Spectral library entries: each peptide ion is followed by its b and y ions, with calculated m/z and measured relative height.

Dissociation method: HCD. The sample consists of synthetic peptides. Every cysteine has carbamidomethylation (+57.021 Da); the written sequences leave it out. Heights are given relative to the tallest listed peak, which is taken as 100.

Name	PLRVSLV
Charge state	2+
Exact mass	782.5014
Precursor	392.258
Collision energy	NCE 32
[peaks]
118.0863  44% y1+
211.1441  3% b2+
231.1703  9% y2+
233.6604  5% b4++
277.1765  46% b5++
333.7185  4% b6++
367.2452  21% b3+
466.3136  8% b4+
553.3456  100% b5+
573.3719  28% y5+
666.4297  52% b6+
686.4559  61% y6+

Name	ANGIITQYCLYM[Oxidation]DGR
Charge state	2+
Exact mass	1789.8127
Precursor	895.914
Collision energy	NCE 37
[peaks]
175.1190  9% y1+
186.0873  37% b2+
232.1404  72% y2+
243.1088  100% b3+
347.1674  9% y3+
356.1928  21% b4+
494.2028  10% y4+
657.2661  9% y5+
770.3502  7% y6+
930.3808  13% y7+
1093.4441  16% y8+
1221.5027  8% y9+
1322.5504  12% y10+
1435.6344  7% y11+

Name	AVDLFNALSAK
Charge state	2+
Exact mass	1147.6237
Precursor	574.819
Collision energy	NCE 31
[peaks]
171.1128  50% b2+
286.1397  100% b3+
375.7109  2% y7++
399.2238  19% b4+
546.2922  7% b5+
603.3461  54% y6+
750.4145  64% y7+
863.4985  18% y8+
978.5255  71% y9+
1077.5939  2% y10+